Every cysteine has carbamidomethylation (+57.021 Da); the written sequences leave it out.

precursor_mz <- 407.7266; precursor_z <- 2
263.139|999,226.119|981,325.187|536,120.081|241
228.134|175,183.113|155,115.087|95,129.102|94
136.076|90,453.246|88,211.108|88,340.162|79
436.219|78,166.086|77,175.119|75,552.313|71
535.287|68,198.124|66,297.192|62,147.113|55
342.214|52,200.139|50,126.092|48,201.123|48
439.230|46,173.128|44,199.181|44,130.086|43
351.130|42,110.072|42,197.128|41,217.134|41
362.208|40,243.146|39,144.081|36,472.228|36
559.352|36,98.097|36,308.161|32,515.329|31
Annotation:
y1+ +F: 166.086
y2+ +P: 263.139
y3+ +V: 362.208
b2+ +LN: 228.134
b3+ +P: 325.187
b4+ +Q: 453.246
b5+ +V: 552.313
b2-NH3+: 211.108
b3-NH3+: 308.161
b4-NH3+: 436.219
b5-NH3+: 535.287
a2+: 200.139
a3+: 297.192
internal-VP: 197.128
internal-PQ-CO: 198.124
internal-PQ: 226.119
internal-NPQ: 340.162
internal-NPQV: 439.230
imm(F): 120.081
Candidates, best first:
#1 LNPQVPF, probability 95%
Mods: none
Monoisotopic mass: 813.4385 Da
Error: +0.2 ppm
Intensity explained: 76%
Backbone bonds with an ion: 5 of 6
Termini: one end was not made by the enzyme
Residues whose order the peaks leave open: L1-N2

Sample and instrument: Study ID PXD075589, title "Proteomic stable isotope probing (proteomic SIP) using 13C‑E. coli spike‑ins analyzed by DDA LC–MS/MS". Fecal and culture pellets lysed in SDS/DTT with sonication, TCA/acetone precipitation, urea resolubilisation, iodoacetamide alkylation, FASP trypsin digestion, desalting; spike-in mixes analysed by nanoLC-MS/MS (XSelect CSH C18) on Orbitrap Fusion in DDA mode. The peptides result from digestion with trypsin. Precursors were fragmented using HCD; instrument: Orbitrap Fusion.